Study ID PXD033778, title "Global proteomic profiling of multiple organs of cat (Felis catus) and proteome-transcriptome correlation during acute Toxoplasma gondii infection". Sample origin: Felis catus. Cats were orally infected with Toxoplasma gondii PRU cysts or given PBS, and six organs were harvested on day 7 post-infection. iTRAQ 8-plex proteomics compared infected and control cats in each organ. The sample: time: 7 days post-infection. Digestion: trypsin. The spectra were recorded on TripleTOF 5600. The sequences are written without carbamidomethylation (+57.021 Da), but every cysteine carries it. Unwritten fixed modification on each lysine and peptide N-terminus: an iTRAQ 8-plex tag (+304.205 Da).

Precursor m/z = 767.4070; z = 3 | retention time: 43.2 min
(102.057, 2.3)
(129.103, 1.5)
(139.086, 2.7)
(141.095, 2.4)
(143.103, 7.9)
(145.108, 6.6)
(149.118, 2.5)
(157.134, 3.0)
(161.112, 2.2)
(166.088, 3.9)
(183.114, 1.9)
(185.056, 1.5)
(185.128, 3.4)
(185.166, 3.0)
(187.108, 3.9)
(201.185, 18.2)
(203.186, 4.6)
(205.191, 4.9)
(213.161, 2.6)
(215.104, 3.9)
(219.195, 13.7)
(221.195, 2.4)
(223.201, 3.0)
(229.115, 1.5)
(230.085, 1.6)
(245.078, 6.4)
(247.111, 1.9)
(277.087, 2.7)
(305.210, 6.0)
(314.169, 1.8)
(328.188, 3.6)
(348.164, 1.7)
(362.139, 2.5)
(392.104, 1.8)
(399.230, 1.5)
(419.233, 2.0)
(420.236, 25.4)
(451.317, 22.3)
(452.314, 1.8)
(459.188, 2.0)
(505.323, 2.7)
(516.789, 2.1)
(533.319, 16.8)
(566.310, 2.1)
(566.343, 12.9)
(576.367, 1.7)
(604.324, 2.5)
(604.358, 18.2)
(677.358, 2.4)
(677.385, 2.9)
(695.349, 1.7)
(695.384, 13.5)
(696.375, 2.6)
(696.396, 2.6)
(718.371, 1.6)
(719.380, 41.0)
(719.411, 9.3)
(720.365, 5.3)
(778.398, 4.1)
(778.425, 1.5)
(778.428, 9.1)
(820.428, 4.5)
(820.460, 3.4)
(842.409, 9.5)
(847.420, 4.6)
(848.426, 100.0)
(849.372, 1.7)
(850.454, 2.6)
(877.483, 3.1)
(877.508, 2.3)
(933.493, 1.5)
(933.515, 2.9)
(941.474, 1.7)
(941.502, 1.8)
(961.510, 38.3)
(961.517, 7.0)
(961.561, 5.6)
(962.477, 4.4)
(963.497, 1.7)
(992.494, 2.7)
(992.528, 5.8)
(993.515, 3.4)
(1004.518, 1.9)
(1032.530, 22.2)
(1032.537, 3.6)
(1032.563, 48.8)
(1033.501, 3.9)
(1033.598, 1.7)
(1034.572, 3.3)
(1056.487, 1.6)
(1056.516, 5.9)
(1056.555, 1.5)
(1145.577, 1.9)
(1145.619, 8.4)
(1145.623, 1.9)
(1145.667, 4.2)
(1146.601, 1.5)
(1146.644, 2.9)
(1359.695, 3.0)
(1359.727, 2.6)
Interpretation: DLADELALVDVM(+15.99)EDK (99%)
PTMs: oxidation on M12 | Chemical formula: C85[13C]14H166N22[15N]2O35S | Theoretical neutral mass: 2299.2079 Da | Bonds covered: 14 of 14 | From protein: L-lactate dehydrogenase (LDHA, A0ABI7YCM0) | Location: 72-86 | Organism: Felis catus | Measured neutral mass: 2299.199 Da
Peak identities: 848.426 b5, 1032.563 b7, 719.380 b4, 420.236 b1, 451.317 y1, 604.358 b3, 533.319 b2, 695.384 y3, 566.343 y2, 842.409 y4, 961.517 b6, 245.078 internal-DE, 305.210 intact tag, 1056.516 y6, 820.428 a5, 328.188 internal-LVD, 185.128 internal-LA, 877.483 y5-CH4SO, 157.134 internal-LA-CO, 933.515 a6, 677.385 y3-H2O, 505.323 a2, 1359.727 b10, 362.139 internal-DVM(+15.99), 247.111 internal-VM(+15.99), 1145.623 b8, 314.169 internal-ELA, 941.502 y5, 576.367 a3, 778.425 y4-CH4SO